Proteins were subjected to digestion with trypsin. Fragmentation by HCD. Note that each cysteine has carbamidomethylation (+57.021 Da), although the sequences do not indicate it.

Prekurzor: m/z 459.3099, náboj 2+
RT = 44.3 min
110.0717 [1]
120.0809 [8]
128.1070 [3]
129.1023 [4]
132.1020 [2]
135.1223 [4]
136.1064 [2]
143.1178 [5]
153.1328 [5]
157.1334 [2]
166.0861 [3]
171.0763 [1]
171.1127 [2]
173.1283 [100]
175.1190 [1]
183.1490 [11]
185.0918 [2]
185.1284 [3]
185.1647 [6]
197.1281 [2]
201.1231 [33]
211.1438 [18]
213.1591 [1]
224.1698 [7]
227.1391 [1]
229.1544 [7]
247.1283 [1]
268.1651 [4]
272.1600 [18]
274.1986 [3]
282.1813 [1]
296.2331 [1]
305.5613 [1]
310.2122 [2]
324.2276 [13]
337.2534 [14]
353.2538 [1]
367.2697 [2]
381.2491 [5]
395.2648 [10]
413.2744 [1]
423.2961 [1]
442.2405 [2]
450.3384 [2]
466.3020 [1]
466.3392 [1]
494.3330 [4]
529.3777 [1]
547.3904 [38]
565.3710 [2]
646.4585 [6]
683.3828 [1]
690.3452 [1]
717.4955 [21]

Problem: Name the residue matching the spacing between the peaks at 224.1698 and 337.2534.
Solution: Observed difference: 113.0836. Matching residue: leucine or isoleucine (L/I). Residue mass: 113.0841.

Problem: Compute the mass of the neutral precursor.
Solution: Subtract 1.00728 from the m/z and multiply the result by 2: 916.605 Da.

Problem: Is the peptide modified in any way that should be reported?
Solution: Yes, it bears a heavy SILAC label on K9.

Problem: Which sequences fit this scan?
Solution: SLAVPIIAK(+6) 99%

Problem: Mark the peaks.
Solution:
- y1 +K(+6), 153.1328
- y2 +A, 224.1698
- y3 +I, 337.2534
- y4 +I, 450.3384
- y5 +P, 547.3904
- y5²⁺, 274.1986
- y6 +V, 646.4585
- y7 +A, 717.4955
- b2 +SL, 201.1231
- b3 +A, 272.1600
- y1-H2O, 135.1223
- y1-NH3, 136.1064
- a2, 173.1283
- internal-AV-CO, 143.1178
- internal-LA-CO, 157.1334
- internal-AV, 171.1127
- internal-PI-CO, 183.1490
- internal-LA, 185.1284
- internal-VP, 197.1281
- internal-PI, 211.1438
- internal-AVP, 268.1651
- internal-VPI, 310.2122
- internal-PII, 324.2276
- internal-LAVP, 381.2491
- internal-PIIA, 395.2648
- internal-VPII, 423.2961

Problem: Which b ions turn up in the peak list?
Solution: b2 and b3.

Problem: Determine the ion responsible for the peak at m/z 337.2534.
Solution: Ion y3 is the peak at m/z 337.2534: the last 3 residues (IAK), charge 1+.

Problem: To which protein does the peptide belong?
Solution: Titin (Ttn, A2ASS6), residues 25005 to 25013; number of other genes with the same peptide: 1.